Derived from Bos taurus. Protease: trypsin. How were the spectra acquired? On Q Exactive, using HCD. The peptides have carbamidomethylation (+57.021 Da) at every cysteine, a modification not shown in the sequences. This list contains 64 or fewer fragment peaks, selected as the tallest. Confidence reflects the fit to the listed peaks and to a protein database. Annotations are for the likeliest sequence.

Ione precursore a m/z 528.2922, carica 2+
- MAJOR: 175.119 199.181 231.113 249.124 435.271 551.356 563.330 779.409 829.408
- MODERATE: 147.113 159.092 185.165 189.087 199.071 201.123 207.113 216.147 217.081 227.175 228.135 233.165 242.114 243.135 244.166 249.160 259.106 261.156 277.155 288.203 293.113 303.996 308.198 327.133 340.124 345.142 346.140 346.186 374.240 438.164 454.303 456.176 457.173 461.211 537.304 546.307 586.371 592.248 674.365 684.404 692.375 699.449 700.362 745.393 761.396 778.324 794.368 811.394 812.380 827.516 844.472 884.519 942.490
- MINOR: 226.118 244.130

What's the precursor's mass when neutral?
(m/z − 1.00728) × 2 = 1054.570 Da.

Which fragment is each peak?
| m/z | ion |
|---|---|
| 199.181 | a2 |
| 829.408 | y6 |
| 261.156 | y2 |
| 227.175 | b2 |
| 700.362 | y5 |
| 374.240 | y3 |
| 537.304 | y4 |
| 942.490 | y7 |
| 456.176 | internal EYY |
| 147.113 | y1 |
| 811.394 | y6-18 |
| 438.164 | internal EYY-18 |
| 812.380 | y6-17 |
| 244.130 | y2-17 |

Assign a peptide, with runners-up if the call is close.
LIEYYLNK [near certain, 99%]
Looks chimeric with: EFSEQFIR, 2+, precursor 528.26. Ions: y1 175.119, y2 288.203, y3 435.271, y4 563.330, y5 692.375, y6 779.409